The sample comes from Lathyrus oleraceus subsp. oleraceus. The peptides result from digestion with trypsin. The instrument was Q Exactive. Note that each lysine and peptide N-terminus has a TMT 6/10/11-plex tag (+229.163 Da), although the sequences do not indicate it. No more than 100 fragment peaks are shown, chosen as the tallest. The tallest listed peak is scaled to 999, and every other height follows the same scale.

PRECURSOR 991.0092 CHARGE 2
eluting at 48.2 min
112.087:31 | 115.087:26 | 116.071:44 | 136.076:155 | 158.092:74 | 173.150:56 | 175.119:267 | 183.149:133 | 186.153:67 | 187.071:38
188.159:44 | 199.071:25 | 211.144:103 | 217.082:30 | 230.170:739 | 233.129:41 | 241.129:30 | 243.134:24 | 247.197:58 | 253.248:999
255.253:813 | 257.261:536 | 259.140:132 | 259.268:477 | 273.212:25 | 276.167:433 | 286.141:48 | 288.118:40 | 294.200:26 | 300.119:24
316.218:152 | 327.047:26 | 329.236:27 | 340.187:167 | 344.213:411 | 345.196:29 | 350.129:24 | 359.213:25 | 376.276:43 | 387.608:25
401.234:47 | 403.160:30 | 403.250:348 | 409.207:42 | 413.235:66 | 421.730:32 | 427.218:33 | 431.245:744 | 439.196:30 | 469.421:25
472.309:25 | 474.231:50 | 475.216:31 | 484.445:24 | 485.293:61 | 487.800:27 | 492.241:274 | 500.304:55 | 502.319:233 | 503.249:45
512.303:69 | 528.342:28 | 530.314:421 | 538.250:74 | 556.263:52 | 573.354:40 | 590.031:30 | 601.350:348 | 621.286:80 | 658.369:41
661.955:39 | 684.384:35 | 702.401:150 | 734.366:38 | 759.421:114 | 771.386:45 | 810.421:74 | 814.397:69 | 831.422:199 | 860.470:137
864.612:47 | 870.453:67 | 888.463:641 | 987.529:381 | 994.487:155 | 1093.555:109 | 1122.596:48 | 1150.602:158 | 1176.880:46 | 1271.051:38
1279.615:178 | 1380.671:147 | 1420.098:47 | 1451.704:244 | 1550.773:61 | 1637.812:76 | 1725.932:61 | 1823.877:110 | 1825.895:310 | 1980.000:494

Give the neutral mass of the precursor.
(m/z − 1.00728) × 2 = 1980.004 Da.

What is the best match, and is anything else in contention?
NSVATGEVYPLESETR
Probability: 0.99
Also possible: -

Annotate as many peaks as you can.
112.09 = imm(R-17), 136.08 = imm(Y), 158.09 = y1-17, 175.12 = y1, 183.15 = int. PL-28, 187.07 = int. GE, 199.07 = int. ES-18, 211.14 = int. PL, 217.08 = int. ES, 230.17 = cleaved tag, 243.13 = int. LE, 259.14 = y2-17, 276.17 = y2, 286.14 = int. GEV, 288.12 = int. TGE, 316.22 = a1, 340.19 = int. PLE, 344.21 = b1, 403.25 = a2, 413.24 = b2-18, 427.22 = int. PLES, 431.25 = b2, 474.23 = y4-18, 475.22 = y4-17, 492.24 = y4, 502.32 = a3, 503.25 = int. YPLE, 512.30 = b3-18, 530.31 = b3, 556.26 = int. PLESE, 573.35 = a4, 601.35 = b4, 621.29 = y5, 684.38 = b5-18, 702.40 = b5, 734.37 = y6, 759.42 = b6, 814.40 = y7-17, 831.42 = y7, 860.47 = a7, 870.45 = b7-18, 888.46 = b7, 987.53 = b8, 994.49 = y8, 1093.56 = y9, 1122.60 = a9, 1150.60 = b9, 1279.62 = y11, 1380.67 = y12, 1451.70 = y13, 1550.77 = y14, 1637.81 = y15

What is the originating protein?
3-isopropylmalate dehydratase (KIW84_077062, A0A9D5A355, Pisum sativum), residues 174 to 189.